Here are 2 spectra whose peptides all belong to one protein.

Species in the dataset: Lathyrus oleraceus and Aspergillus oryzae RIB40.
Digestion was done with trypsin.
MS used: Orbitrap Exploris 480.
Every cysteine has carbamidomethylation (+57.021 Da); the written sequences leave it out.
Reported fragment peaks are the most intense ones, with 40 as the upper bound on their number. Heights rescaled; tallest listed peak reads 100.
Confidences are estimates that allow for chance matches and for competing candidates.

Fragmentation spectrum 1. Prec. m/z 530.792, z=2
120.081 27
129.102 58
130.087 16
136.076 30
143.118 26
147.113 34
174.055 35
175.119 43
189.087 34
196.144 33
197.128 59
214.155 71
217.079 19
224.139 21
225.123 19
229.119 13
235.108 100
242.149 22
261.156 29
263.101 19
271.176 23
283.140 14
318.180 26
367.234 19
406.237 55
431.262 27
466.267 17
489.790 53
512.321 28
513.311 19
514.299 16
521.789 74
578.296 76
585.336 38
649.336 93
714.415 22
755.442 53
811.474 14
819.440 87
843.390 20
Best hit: QLGLAM(+15.99)LGNK (prob. 0.99)
Ion assignments: y1-H2O = 129.10, y1-NH3 = 130.09, y1 = 147.11, a2 = 214.16, b2-H2O = 224.14, b2-NH3 = 225.12, b2 = 242.15, y2 = 261.16, a3 = 271.18, y3 = 318.18, y4 = 431.26, b5-NH3 = 466.27, y5-CH4SO = 514.30, prec-H2O++ = 521.79, y5 = 578.30, y6-CH4SO = 585.34, y6 = 649.34, y8-CH4SO = 755.44, y8 = 819.44

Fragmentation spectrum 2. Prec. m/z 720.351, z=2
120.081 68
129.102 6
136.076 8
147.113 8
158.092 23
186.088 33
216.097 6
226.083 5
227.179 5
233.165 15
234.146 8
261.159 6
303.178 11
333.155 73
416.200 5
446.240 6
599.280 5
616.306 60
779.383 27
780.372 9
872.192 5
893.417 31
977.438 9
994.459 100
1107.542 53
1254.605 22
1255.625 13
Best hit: NAFITNYPSEQR (prob. 0.99)
Ion assignments: imm(F) = 120.08, imm(Y) = 136.08, a2 = 158.09, b2 = 186.09, internal TN = 216.10, internal FI-CO = 233.17, internal FI = 261.16, y2 = 303.18, b3 = 333.16, b4 = 446.24, y5-NH3 = 599.28, y5 = 616.31, y7 = 893.42, y8-NH3 = 977.44, y8 = 994.46, y9 = 1107.54, y10 = 1254.61

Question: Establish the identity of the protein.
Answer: DNA, SC102 (AO090102000564, Q2UA33, Aspergillus oryzae).

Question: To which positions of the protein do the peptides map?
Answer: NAFITNYPSEQR (273-284), QLGLAMLGNK (290-299).

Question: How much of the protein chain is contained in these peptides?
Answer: Of the 384 residues in the protein, the peptides cover 22, or 6%.